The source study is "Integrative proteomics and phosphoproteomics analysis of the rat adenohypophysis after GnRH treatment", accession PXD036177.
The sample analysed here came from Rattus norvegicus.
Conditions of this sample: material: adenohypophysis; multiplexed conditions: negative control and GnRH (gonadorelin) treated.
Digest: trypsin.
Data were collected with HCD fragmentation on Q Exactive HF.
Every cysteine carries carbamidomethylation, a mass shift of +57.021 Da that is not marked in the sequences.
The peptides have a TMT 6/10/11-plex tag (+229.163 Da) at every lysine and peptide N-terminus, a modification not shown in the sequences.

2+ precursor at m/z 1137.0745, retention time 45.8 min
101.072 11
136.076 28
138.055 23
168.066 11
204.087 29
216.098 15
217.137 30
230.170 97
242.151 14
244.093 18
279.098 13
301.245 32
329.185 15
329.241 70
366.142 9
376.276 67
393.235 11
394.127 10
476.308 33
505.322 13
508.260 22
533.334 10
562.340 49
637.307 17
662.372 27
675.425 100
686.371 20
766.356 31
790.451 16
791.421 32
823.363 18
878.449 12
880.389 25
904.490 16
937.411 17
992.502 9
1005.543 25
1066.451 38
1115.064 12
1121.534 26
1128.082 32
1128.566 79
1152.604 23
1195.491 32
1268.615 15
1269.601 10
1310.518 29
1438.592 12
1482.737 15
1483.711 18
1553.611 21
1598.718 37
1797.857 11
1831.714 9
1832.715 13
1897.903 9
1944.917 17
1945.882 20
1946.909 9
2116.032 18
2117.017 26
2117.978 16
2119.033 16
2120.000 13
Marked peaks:
  376.276 y1 +K
  505.322 y2 +E
  562.340 y3 +G
  675.425 y4 +L
  790.451 y5 +D
  904.490 y6 +N
  1005.543 y7 +T
  1152.604 y8 +F
  1482.737 y11 +SNE
  1797.857 y14 +GEE
  1944.917 y15 +F
  329.241 b1 +V
  476.308 b2 +F
  533.334 b3 +G
  662.372 b4 +E
  791.421 b5 +E
  878.449 b6 +S
  992.502 b7 +N
  1121.534 b8 +E
  1268.615 b9 +F
  1483.711 b11 +TN
  1598.718 b12 +D
  1897.903 b15 +LGE
  301.245 a1
  1128.082 p-18^2
  1128.566 p-17^2
  216.098 internal TN
  244.093 internal NE
  230.170 cleaved tag
Assignment: VFGEESNEFTNDLGEK - 0.99
Chemical formula: C94[13C]8H155N21[15N]2O35
Bonds covered: 15 of 15
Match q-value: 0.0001
Protein: inositol-1,4-bisphosphate 1-phosphatase (Inpp1, A0ABK0LV86)
Position in protein: 123-138
Measured neutral mass: 2272.134 Da